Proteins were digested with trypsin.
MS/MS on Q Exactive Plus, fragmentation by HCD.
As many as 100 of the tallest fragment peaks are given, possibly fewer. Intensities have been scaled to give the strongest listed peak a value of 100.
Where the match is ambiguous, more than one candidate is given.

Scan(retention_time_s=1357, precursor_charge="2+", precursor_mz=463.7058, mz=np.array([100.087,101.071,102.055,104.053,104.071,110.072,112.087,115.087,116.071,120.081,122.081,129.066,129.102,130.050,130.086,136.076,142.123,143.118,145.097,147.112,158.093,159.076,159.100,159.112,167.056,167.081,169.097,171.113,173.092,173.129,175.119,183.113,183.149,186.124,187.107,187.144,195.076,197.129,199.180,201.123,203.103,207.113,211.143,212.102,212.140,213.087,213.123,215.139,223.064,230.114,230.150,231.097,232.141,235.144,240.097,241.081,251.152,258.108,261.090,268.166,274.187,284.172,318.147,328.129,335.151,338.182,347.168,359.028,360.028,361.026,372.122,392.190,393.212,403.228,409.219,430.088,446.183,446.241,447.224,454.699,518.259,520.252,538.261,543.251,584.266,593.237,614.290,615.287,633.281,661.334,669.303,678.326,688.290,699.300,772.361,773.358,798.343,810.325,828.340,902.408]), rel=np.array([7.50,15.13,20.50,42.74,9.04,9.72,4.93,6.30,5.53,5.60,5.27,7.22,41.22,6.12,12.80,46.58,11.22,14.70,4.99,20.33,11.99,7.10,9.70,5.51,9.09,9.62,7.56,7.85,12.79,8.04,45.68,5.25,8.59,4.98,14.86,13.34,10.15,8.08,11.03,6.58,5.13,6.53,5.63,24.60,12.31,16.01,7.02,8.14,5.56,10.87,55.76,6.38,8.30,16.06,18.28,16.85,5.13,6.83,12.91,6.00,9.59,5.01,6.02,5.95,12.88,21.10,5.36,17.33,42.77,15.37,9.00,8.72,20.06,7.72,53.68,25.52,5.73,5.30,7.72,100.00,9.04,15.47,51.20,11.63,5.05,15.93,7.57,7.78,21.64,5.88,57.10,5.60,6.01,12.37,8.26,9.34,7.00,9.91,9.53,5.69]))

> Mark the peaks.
{"175.119": "y1 +R", "338.182": "y2 +Y", "409.219": "y3 +A", "538.261": "y4 +E", "669.303": "y5 +M", "335.151": "y5^2+", "798.343": "y6 +E", "258.108": "b2 +QE", "158.093": "y1-NH3", "392.190": "y3-NH3", "520.252": "y4-H2O", "240.097": "b2-H2O", "241.081": "b2-NH3", "372.122": "b3-NH3", "101.071": "a1", "230.114": "a2", "454.699": "precursor-H2O^2+", "102.055": "imm. E", "104.053": "imm. M", "112.087": "imm. R-NH3", "136.076": "imm. Y"}

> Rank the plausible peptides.
1. QEMEAYR: secure, 99%

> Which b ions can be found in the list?
b2.